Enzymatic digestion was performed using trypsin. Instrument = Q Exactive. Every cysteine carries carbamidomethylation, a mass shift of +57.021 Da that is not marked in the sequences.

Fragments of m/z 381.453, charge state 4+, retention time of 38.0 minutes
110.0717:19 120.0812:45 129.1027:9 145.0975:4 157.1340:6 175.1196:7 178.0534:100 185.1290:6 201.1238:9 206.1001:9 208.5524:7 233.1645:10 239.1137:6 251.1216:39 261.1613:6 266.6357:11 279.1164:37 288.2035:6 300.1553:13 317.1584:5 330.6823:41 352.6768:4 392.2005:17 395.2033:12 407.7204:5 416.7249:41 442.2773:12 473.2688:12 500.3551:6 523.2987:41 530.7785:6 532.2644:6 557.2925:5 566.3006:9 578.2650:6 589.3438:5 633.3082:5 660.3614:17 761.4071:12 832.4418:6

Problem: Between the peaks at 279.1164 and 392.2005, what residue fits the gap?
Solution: The observed gap, 113.0841, agrees with the residue mass of leucine or isoleucine (L/I), 113.0841.

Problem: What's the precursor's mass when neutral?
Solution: 1521.783 Da [(m/z − 1.00728) × 4].

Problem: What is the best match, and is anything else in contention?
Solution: MFLADLATHGYRK [confident, 99%]

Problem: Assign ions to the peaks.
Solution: 110.0717 [H immonium] | 120.0812 [F immonium] | 129.1027 [y1-H2O] | 157.1340 [int(LA-CO)] | 185.1290 [int(LA)] | 233.1645 [int(FL-CO)] | 239.1137 [int(TH)] | 251.1216 [a2] | 261.1613 [int(FL)] | 279.1164 [b2] | 300.1553 [int(LAD)] | 330.6823 [y5^2] | 392.2005 [b3] | 407.7204 [y7-H2O^2] | 416.7249 [y7^2] | 473.2688 [y8^2] | 523.2987 [y4] | 530.7785 [y9^2] | 557.2925 [y10-H2O^2] | 566.3006 [y10^2] | 578.2650 [b5] | 660.3614 [y5] | 761.4071 [y6] | 832.4418 [y7]

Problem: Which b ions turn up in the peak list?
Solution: b2, b3 and b5.

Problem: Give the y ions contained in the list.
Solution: y4, y5, y6, y7, y8, y9 and y10.